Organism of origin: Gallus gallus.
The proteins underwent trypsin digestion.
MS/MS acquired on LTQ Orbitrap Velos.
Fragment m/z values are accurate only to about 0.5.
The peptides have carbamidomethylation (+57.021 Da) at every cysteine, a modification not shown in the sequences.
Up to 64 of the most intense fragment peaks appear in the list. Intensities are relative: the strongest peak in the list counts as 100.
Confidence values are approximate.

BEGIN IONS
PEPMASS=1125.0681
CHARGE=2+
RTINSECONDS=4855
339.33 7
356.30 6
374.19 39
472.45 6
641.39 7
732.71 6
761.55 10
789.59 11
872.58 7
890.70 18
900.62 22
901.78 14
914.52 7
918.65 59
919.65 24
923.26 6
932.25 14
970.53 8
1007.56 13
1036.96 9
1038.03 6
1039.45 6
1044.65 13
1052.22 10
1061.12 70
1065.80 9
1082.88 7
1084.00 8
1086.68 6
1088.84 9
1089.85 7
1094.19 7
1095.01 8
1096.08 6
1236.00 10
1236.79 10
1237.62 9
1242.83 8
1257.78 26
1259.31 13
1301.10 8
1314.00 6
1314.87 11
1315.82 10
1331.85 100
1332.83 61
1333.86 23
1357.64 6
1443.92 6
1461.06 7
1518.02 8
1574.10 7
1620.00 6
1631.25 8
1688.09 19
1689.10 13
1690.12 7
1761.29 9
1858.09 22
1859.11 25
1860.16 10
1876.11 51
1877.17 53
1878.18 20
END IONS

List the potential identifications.
ELYRGGLEPINFQTAADQAR
ID confidence: 99%
Next best: none in contention

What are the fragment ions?
y3: 374.19
y7: 732.71
y9: 1007.56
y12: 1331.85
y13: 1461.06
y14: 1574.10
y16: 1688.09
b7: 789.59
b8: 918.65
b11: 1242.83
b13: 1518.02
b17: 1876.11
y3-H2O: 356.30
y4-NH3: 472.45
y12-NH3: 1314.87
y13-NH3: 1443.92
b8-H2O: 900.62
b17-H2O: 1858.09
a7: 761.55
a8: 890.70
b8-H2O iso1: 901.78
b8 iso1: 919.65
y12-NH3 iso1: 1315.82
y12 iso1: 1332.83
y16 iso1: 1689.10
b17-H2O iso1: 1859.11
b17 iso1: 1877.17